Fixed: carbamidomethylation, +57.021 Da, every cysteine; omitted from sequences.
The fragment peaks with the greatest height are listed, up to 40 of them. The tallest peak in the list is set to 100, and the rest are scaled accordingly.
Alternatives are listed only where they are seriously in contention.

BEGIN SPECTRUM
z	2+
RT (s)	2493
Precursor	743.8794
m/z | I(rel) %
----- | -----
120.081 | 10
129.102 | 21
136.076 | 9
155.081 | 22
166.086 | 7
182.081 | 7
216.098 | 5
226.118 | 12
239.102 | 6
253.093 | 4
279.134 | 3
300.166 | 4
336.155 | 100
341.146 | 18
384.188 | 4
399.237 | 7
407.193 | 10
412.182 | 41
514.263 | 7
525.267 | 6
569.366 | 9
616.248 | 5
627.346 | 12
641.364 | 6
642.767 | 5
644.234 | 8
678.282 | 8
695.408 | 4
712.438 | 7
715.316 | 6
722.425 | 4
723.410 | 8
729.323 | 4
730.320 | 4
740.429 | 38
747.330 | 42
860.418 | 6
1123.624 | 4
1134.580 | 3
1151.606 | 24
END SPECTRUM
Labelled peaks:
182.081,y1 +Y
239.102,y2 +G
336.155,y3 +P
407.193,y4 +A
747.330,y7 +PQD
860.418,y8 +L
300.166,b3 +GNK
399.237,b4 +V
514.263,b5 +D
627.346,b6 +L
740.429,b7 +L
1151.606,b11
729.323,y7-H2O
722.425,b7-H2O
723.410,b7-NH3
1134.580,b11-NH3
712.438,a7
155.081,int. PG
226.118,int. PQ
341.146,int. PQD
412.182,int. PQDA
136.076,imm(Y)
Possible identities: {"GNKVDLLPQDAPGY": "very strong, 99%"}
Mods: none
Theoretical neutral mass: 1485.7464 Da
Backbone bonds with an ion: 9 of 13
Taxon: Homo sapiens

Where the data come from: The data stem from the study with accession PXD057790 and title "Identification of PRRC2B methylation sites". The sample is from Homo sapiens. Experimental condition: strain: HEK 293T; extract: chymotrypsin digest. Digestion protease: chymotrypsin. Instrument: Q Exactive (fragmentation by HCD).